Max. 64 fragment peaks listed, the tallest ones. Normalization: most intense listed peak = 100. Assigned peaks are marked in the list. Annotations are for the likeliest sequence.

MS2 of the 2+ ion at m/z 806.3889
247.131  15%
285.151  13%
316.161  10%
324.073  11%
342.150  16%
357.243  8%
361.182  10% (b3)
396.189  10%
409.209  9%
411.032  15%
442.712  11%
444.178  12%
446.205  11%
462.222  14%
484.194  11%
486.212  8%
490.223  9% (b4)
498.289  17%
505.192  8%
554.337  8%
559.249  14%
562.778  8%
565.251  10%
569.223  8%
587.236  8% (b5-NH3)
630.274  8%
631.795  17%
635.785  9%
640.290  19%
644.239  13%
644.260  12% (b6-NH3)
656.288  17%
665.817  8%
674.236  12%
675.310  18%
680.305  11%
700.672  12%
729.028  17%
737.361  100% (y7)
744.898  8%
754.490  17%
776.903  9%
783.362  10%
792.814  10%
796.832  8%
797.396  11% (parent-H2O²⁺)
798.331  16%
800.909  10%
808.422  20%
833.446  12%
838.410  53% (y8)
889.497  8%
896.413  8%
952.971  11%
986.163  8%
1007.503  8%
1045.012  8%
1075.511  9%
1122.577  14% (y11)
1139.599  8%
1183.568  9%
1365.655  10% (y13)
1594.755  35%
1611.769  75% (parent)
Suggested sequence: VFNENGITPFAMGSK - 0.90
Theoretical neutral mass: 1610.7763 Da; Precursor error: -8.1 ppm; Share of listed intensity explained: 32%; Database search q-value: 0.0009; Neutral mass: 1610.763 Da

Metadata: Protein digestion was performed with trypsin.